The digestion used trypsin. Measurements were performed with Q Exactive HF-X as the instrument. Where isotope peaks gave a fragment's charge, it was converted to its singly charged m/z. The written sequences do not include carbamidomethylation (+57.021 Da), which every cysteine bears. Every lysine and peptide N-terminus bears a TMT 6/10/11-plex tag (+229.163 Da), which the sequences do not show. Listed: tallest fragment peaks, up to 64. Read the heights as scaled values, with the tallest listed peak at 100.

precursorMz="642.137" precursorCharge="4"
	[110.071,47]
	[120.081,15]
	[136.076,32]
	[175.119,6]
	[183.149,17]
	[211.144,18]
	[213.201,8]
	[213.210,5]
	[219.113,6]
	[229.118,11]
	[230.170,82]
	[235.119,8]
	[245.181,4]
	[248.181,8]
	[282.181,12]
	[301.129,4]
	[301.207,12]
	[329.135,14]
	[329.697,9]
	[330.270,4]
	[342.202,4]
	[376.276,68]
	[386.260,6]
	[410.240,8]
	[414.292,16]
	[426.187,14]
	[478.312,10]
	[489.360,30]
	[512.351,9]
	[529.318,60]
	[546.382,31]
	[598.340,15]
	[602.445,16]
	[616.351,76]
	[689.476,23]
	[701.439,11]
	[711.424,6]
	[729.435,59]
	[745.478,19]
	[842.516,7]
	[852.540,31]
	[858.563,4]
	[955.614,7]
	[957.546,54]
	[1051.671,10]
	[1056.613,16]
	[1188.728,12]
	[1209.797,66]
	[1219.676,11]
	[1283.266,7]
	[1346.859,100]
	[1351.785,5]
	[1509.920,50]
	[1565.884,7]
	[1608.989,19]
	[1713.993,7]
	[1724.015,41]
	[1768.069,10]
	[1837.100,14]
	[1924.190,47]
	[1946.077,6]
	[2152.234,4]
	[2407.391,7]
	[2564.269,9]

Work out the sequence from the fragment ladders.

A precursor at m/z 642.137 with charge 4+ means a neutral mass of 2564.519 Da.

Reading the y ions from the C-terminus, with water plus a proton (19.018) as the start:
y1 376.276: +357.258 = K(+229.16)
y2 489.360: +113.084 = L/I
y3 602.445: +113.085 = L/I
y4 689.476: +87.031 = S
y5 852.540: +163.064 = Y
y6 1209.797: +357.257 = K(+229.16)
y7 1346.859: +137.062 = H
y8 1509.920: +163.061 = Y
y9 1608.989: +99.069 = V
y10 1724.015: +115.026 = D
y11 1837.100: +113.085 = L/I
y? 2152.234: +315.134 = a gap that could be E + W
MH+ - last y ion: 413.29 = a gap that could be A + L/I, after taking off the terminal +229.16

b ladder, starting at 1.007 for a proton, read from the N-terminus:
b1 301.207: +300.200 = A with the terminal +229.16
b2 414.292: +113.085 = L/I
b3 529.318: +115.026 = possibly D
b4 616.351: +87.033 = S
b5 729.435: +113.084 = L/I
b6 842.516: +113.081 = L/I
b7 957.546: +115.030 = D
b8 1056.613: +99.067 = V
b9 1219.676: +163.063 = Y
b11 1713.993: +494.317 = a gap that could be H + K(+229.16)

Partial sequence: AL(115.026 Da)SLLDVYHKYSLLK. L = Leu or Ile.

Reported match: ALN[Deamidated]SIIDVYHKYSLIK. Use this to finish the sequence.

The gap of 115.026 is N[Deamidated], calculated 115.027.
Its calculated mass is 2564.519 Da, and the precursor gives 2564.519.

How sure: very strong, 99%
Annotation: imm H 110.071, imm Y 136.076, int LN[Deamidated] 229.118, cleaved tag 230.170, y2 2+ 245.181, int YH 301.129, b1 301.207, int IID 342.202, y1 376.276, b2 414.292, y2 489.360, b3 529.318, b4-H2O 598.340, y3 602.445, b4 616.351, y4 689.476, a5 701.439, b5-H2O 711.424, b5 729.435, b6 842.516, y5 852.540, b7 957.546, b8 1056.613, y6 1209.797, b9 1219.676, p 2+ 1283.266, y7 1346.859, y8 1509.920, y9 1608.989, b11 1713.993, y10 1724.015, y11 1837.100, b13-H2O 1946.077, y14 2152.234